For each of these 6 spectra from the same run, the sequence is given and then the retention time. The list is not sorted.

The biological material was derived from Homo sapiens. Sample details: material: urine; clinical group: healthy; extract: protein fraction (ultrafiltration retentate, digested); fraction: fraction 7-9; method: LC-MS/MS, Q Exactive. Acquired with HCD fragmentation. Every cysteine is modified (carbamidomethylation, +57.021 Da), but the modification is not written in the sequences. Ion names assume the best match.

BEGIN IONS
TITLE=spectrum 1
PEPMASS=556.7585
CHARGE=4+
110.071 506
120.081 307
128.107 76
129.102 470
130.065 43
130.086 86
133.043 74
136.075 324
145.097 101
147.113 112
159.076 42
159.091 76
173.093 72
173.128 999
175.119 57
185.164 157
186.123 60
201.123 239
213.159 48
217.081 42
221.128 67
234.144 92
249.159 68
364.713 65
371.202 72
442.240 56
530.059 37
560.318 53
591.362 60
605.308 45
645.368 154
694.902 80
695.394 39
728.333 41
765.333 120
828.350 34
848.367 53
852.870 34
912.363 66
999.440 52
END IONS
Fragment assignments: y1 147.113 | y2 234.144 | y3 371.202 | y4 442.240 | y5 605.308 | y6 765.333 | y7 912.363 | y14++ 852.870 | b2 201.123 | y1-H2O 129.102 | y1-NH3 130.086 | y7-CH4SO 848.367 | a2 173.128 | int AT-CO 145.097 | int AT 173.093 | int GK 186.123 | int SE 217.081 | Imm-H 110.071 | Imm-F 120.081 | Imm-C(cam) 133.043 | Imm-Y 136.075
Matches:
1. TVATFGKYDSELM[+15.9949]CYAHSK (confidence 99%)
RT: 29.3 min

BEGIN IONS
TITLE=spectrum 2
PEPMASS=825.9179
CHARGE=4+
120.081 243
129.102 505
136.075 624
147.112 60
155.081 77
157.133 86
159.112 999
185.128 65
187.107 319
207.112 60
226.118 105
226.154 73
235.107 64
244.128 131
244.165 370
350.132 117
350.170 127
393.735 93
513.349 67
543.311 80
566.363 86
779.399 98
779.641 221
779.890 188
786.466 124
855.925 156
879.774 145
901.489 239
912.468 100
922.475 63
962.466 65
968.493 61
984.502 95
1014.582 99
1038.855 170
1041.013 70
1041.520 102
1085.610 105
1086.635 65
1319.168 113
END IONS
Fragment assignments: y1 147.112 | y2 244.165 | y4 513.349 | y6 786.466 | y6++ 393.735 | y7 901.489 | y8 1014.582 | y9 1085.610 | y9++ 543.311 | y14++ 855.925 | y15++ 912.468 | y17++ 1041.013 | y22++ 1319.168 | y22+++ 879.774 | y23+++ 922.475 | y25+++ 984.502 | y26+++ 1038.855 | b2 187.107 | b3 350.170 | b17++ 962.466 | y1-H2O 129.102 | y2-H2O 226.154 | a2 159.112 | int AL-CO 157.133 | int AL 185.128 | int YA-CO 207.112 | int YA 235.107 | int DK 244.128 | int YAD 350.132 | Imm-F 120.081 | Imm-Y 136.075 | y17++ 13C 1041.520
Matches:
1. SVYADKPETTKEQLGEFYEALDCLRIPK (confidence 99%)
RT: 43.2 min

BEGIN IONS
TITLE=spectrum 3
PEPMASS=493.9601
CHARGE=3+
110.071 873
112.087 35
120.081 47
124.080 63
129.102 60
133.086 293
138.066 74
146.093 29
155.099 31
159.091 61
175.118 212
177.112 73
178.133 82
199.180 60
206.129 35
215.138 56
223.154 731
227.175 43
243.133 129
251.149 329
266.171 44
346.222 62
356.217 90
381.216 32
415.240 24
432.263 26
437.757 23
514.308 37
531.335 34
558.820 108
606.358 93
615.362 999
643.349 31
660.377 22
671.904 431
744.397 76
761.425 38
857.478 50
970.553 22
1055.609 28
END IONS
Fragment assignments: y1 175.118 | y3 432.263 | y4 531.335 | y4++ 266.171 | y5 660.377 | y6 761.425 | y6++ 381.216 | y7++ 437.757 | y9++ 558.820 | y10++ 615.362 | y11++ 671.904 | b2 251.149 | b5 606.358 | y3-NH3 415.240 | y4-NH3 514.308 | y5-NH3 643.349 | y6-NH3 744.397 | y7-NH3 857.478 | b3-H2O 346.222 | a2 223.154 | int IL-CO 199.180 | int LT 215.138 | int IL 227.175 | int LE 243.133 | int ILE 356.217 | Imm-H 110.071 | Imm-R-NH3 112.087
Matches:
1. HILELLTEVTRR (confidence 99%)
RT: 37.8 min

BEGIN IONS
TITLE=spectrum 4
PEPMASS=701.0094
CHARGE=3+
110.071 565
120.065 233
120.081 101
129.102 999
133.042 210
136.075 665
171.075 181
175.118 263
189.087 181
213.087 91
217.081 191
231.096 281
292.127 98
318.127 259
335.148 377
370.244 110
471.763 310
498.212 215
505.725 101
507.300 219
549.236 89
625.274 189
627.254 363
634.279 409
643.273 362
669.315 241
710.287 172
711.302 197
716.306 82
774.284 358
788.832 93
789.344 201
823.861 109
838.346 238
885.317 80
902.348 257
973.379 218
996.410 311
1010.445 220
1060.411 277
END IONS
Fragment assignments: y1 175.118 | y2 335.148 | y3 498.212 | y4 627.254 | y5 774.284 | y6 902.348 | y7 973.379 | y8 1060.411 | b3 370.244 | b8++ 471.763 | y2-NH3 318.127 | y5-CH4SO 710.287 | y6-CH4SO 838.346 | y6-NH3 885.317 | y8-CH4SO 996.410 | Imm-C(cam) 133.042 | Imm-Y 136.075
Matches:
1. KIQKLESDVSAQM[+15.9949]EYCR (confidence 99%)
RT: 19.8 min

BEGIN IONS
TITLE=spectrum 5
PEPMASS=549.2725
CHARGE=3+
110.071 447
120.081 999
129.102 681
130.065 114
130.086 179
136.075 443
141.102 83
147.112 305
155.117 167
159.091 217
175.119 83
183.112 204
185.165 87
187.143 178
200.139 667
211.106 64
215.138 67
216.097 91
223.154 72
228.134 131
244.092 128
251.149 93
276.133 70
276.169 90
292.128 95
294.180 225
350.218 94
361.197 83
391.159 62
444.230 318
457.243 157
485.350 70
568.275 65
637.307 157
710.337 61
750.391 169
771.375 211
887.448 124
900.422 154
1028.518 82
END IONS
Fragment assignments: y1 147.112 | y2 294.180 | y3 457.243 | y5 771.375 | y6 900.422 | y7 1028.518 | b2 228.134 | y1-H2O 129.102 | y1-NH3 130.086 | y2-H2O 276.169 | y4-NH3 568.275 | b2-NH3 211.106 | a2 200.139 | int NE-CO 216.097 | int NE 244.092 | int QY 292.128 | int NEF 391.159 | Imm-F 120.081 | Imm-Y 136.075 | Imm-W 159.091
Matches:
1. NLNEFKEWQYFK (confidence 99%)
RT: 37.3 min

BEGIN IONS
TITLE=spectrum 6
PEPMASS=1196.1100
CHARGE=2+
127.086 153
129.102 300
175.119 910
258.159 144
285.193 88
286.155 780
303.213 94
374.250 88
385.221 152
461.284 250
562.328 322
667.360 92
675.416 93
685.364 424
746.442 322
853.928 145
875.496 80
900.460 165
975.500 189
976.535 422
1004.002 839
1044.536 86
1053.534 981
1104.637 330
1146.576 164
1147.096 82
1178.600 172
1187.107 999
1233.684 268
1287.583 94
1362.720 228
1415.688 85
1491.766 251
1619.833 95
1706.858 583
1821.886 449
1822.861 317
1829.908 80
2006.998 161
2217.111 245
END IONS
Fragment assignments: y1 175.119 | y2 303.213 | y3 374.250 | y4 461.284 | y5 562.328 | y6 675.416 | y7 746.442 | y8 875.496 | y9 976.535 | y10 1104.637 | y11 1233.684 | y12 1362.720 | y13 1491.766 | y14 1619.833 | y15 1706.858 | y15++ 853.928 | y16 1821.886 | y17++ 975.500 | y18 2006.998 | y18++ 1004.002 | y19++ 1053.534 | y20++ 1146.576 | b2 286.155 | b3 385.221 | b6 685.364 | b8 900.460 | b11 1287.583 | b12 1415.688 | b16 1829.908 | b20 2217.111 | y19-H2O++ 1044.536 | b6-H2O 667.360 | a2 258.159 | p-H2O++ 1187.107 | int VGK 285.193
Matches:
1. VWVGKDSQEEEKTEALTSAKR (confidence 99%)
RT: 20.9 min